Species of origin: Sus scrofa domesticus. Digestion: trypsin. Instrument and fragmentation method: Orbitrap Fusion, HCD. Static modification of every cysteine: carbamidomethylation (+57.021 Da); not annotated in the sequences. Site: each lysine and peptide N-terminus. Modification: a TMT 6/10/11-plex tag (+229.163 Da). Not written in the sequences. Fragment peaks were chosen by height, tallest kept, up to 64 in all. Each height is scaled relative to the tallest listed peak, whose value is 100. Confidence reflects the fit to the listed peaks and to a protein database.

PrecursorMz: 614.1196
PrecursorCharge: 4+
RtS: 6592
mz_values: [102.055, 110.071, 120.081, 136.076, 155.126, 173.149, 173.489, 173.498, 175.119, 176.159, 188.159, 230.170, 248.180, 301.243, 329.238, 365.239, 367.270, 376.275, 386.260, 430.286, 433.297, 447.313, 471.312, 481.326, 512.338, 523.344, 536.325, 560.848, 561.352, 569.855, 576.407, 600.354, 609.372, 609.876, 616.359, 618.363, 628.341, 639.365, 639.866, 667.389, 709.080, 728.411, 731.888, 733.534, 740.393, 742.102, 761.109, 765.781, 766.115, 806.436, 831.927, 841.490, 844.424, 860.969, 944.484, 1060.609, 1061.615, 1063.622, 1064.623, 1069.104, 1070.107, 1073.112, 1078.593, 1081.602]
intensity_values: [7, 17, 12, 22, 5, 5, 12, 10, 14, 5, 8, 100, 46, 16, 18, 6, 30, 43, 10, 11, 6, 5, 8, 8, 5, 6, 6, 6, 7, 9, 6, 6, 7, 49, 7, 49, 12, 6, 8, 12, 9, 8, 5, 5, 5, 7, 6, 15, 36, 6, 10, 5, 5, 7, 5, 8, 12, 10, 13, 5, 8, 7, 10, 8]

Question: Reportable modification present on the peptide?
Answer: No modification to report.

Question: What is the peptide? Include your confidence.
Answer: VTWFKDGAEIDKK
Match confidence: near certain
Not ruled out: none close

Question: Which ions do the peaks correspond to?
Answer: 102.055: Imm-E | 120.081: Imm-F | 230.170: intact tag | 301.243: a1 | 329.238: b1 | 367.270: y2²⁺ | 376.275: y1 | 430.286: b2 | 481.326: y4²⁺ | 560.848: b5²⁺ | 561.352: b5²⁺ iso1 | 609.876: y7²⁺ | 616.359: b3 | 618.363: b6²⁺ | 667.389: y8²⁺ | 709.080: y12³⁺ | 733.534: y2 | 806.436: int. WFKD | 860.969: b11²⁺